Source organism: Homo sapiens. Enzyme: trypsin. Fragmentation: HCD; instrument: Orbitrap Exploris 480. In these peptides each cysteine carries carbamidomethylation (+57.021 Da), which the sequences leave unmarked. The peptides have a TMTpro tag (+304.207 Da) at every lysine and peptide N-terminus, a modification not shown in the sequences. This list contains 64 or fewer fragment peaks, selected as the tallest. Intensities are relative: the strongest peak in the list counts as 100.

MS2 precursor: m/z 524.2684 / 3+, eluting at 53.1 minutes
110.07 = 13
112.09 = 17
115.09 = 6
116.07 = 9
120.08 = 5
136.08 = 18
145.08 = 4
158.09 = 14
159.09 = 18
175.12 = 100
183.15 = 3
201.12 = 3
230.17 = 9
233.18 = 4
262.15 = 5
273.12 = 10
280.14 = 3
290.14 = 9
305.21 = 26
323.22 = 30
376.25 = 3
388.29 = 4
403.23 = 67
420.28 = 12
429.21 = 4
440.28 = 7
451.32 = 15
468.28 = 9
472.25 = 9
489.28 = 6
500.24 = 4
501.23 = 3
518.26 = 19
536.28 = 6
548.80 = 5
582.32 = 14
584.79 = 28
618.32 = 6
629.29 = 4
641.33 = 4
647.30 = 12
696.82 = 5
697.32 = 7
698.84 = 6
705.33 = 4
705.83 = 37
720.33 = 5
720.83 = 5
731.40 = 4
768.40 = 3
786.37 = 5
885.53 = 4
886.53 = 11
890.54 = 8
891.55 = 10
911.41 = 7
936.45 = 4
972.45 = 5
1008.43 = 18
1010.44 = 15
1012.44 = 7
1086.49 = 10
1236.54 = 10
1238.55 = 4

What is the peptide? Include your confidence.
  YNWREN(deam)LDR - 99%

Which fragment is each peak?
112.09 (imm R-17) | 136.08 (imm Y) | 158.09 (y1-17) | 159.09 (imm W) | 175.12 (y1) | 273.12 (y2-17) | 290.14 (y2) | 305.21 (tag ion) | 403.23 (y3) | 440.28 (a1) | 468.28 (b1) | 500.24 (y4-18) | 501.23 (y4-17) | 518.26 (y4) | 582.32 (b2) | 584.79 (b6(2+)) | 629.29 (y5-18) | 641.33 (b7(2+)) | 647.30 (y5) | 698.84 (b8(2+)) | 768.40 (b3) | 786.37 (y6-17) | 972.45 (y7-17) | 1086.49 (y8-17)

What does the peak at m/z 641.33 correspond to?
The ion b7(2+) accounts for m/z 641.33: the first 7 residues (YNWRENL), charge 2+.

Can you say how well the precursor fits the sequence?
Theoretical m/z 524.2693; mass error -1.7 ppm.

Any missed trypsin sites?
Yes, 1: after R4.

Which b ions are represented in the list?
b1, b2, b3, b6, b7 and b8.